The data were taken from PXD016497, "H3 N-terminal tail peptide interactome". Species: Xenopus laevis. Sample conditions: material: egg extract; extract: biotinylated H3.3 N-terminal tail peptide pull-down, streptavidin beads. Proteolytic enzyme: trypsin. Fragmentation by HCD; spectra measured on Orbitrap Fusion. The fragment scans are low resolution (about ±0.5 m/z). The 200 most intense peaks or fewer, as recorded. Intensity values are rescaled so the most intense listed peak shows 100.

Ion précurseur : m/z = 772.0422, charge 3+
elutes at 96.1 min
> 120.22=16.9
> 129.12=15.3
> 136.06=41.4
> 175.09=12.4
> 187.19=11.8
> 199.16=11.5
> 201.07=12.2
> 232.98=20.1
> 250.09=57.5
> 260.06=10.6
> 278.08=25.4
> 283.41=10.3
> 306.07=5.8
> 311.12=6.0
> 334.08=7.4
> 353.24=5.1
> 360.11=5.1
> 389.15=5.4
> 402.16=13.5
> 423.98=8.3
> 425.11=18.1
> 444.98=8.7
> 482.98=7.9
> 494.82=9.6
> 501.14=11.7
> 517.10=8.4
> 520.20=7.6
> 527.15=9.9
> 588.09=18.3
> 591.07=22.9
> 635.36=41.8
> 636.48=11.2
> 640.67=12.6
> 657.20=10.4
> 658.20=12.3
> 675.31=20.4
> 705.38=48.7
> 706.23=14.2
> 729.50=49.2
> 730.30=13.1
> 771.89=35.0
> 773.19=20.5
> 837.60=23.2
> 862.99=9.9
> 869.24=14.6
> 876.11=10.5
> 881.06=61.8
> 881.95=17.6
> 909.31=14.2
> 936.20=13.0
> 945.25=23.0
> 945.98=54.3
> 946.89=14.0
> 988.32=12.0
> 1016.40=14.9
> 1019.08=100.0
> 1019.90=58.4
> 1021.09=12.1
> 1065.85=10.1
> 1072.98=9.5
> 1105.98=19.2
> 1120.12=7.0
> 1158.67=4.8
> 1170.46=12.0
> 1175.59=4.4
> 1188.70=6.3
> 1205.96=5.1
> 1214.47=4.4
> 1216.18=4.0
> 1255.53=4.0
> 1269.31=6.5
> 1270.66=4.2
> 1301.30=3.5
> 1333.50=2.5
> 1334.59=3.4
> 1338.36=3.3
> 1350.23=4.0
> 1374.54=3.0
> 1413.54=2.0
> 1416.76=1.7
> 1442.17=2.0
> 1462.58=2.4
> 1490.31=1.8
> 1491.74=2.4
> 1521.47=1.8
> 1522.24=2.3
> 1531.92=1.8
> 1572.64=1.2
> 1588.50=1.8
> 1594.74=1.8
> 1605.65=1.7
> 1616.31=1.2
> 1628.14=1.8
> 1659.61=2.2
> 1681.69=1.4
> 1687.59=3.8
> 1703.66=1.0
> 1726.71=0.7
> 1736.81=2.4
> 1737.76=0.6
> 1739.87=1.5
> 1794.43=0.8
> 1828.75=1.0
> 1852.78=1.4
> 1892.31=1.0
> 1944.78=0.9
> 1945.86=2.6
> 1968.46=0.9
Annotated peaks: y1 175.09, y3 402.16, y4 517.10, y6 675.31, y9 988.32, y9++ 494.82, y13++ 729.50, y15++ 837.60, y16++ 881.06, y17++ 945.25, y18++ 1019.08, b2 278.08, b3 425.11, b15 1726.71, y6-H2O 657.20, y6-NH3 658.20, y11-NH3 1270.66, y11-H2O++ 635.36, b2-H2O 260.06, a2 250.09, y10++ or y5 588.09, imm F 120.22, imm Y 136.06
Top candidate: NYFESTDGLIWVVDSADRAR (confidence 0.99)
Calculated monoisotopic mass: 2313.1026 Da | Mass error: +0.9 ppm | Share of listed intensity explained: 44% | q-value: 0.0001 | Neutral mass: 2313.105 Da